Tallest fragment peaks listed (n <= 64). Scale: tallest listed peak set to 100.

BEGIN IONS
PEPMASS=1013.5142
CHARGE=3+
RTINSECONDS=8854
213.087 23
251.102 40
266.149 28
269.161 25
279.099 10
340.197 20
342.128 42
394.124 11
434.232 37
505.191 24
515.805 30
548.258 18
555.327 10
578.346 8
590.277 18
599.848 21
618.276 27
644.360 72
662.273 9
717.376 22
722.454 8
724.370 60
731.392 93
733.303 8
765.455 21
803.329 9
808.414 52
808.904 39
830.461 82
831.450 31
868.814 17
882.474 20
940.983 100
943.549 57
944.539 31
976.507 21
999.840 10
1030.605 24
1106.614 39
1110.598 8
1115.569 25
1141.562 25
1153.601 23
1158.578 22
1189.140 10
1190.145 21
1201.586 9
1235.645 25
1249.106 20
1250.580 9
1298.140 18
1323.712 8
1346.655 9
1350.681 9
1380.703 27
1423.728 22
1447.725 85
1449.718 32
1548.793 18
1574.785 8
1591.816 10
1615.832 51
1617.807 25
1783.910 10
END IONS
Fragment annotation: y4+ = 434.232 | y6+ +PI = 644.360 | y7+ +S = 731.392 | y8+ +V = 830.461 | y9+ +L = 943.549 | y10+ +Y = 1106.614 | y11+ +E = 1235.645 | y12+ +D = 1350.681 | y13+ +P = 1447.725 | y13++ = 724.370 | y15+ +PA = 1615.832 | y15++ = 808.414 | y17+ +PA = 1783.910 | y18++ +P = 940.983 | y22++ = 1153.601 | y23++ +A = 1189.140 | y25+++ +PK(+43.01) = 882.474 | y26++ +D = 1380.703 | b2+ +DY = 279.099 | b3+ +D = 394.124 | b5+ +PK(+43.01) = 662.273 | b6+ +A = 733.303 | b10+ = 1158.578 | b13+ +PPA = 1423.728 | b15+ +PA = 1591.816 | b7-NH3+ = 803.329 | b10-NH3+ = 1141.562 | b15-NH3+ = 1574.785 | a2+ = 251.102 | int. DP = 213.087 | int. PPA = 266.149 | int. PK(+43.01) = 269.161 | int. PK(+43.01)A = 340.197 | int. PDE = 342.128 | int. PDEY = 505.191 | int. PK(+43.01)ASK = 555.327 | int. PDEYL = 618.276
Putative peptide: DYDPK(+43.01)ASKPLPPAPAPDEYLVSPITGEK - leaning / (+43.01)-DYDPKASKPLPPAPAPDEYLVSPITGEK - doubtful
The peaks do not settle the modification site.
Protein: Splicing factor 3A subunit 1 (SF3A1, Q15459)
Location: 392-419
Observed mass: 3037.521 Da

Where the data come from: Sample organism: Homo sapiens. The sample: strain: LoVo. Protease: trypsin. Peptides were fragmented with HCD.